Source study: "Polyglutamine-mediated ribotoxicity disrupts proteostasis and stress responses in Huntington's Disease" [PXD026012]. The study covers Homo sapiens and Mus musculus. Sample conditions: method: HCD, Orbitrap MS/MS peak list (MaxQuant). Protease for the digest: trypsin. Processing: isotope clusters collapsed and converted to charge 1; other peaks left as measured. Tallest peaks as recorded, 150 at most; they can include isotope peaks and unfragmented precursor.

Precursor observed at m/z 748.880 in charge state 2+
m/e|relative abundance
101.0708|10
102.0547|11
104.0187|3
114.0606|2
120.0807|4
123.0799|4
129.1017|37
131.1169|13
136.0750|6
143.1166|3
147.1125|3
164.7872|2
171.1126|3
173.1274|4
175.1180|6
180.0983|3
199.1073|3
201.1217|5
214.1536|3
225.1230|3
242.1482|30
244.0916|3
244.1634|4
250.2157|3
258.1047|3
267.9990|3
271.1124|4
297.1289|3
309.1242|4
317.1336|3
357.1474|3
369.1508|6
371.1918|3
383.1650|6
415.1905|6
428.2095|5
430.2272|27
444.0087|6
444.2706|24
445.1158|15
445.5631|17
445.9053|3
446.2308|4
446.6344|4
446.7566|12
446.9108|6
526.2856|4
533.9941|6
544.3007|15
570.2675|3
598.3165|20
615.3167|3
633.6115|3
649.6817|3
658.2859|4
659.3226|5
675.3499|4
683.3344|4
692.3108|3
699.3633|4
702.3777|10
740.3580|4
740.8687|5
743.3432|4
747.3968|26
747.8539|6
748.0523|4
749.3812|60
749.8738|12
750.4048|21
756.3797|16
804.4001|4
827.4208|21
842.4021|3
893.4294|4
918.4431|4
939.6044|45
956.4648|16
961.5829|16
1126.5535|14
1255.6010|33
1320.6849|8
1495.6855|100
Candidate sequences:
* LQEGLEAGTPAPGEK	secure, 99%
Mods: none
Chemical formula: C64H105N17O24
Calculated monoisotopic mass: 1495.7518 Da
Protein match: Mediator of RNA polymerase II transcription subunit 24 (Med24, Q99K74)
Position in protein: 142-156
Species: Mus musculus
Observed mass: 1495.745 Da
Order not fixed by the main ion series: L1-Q2, P10-A11, P12-E14
Peak assignments: [(147.1125, "y1"), (430.2272, "y4"), (598.3165, "y6"), (699.3633, "y7"), (756.3797, "y8"), (827.4208, "y9"), (956.4648, "y10"), (1126.5535, "y12"), (1255.6010, "y13"), (242.1482, "b2"), (371.1918, "b3"), (428.2095, "b4"), (129.1017, "y1-H2O"), (683.3344, "y14-H2O²⁺"), (225.1230, "b2-NH3"), (214.1536, "a2"), (740.3580, "prec-NH3²⁺"), (258.1047, "internal EAG"), (101.0708, "Imm-Q"), (102.0547, "Imm-E")]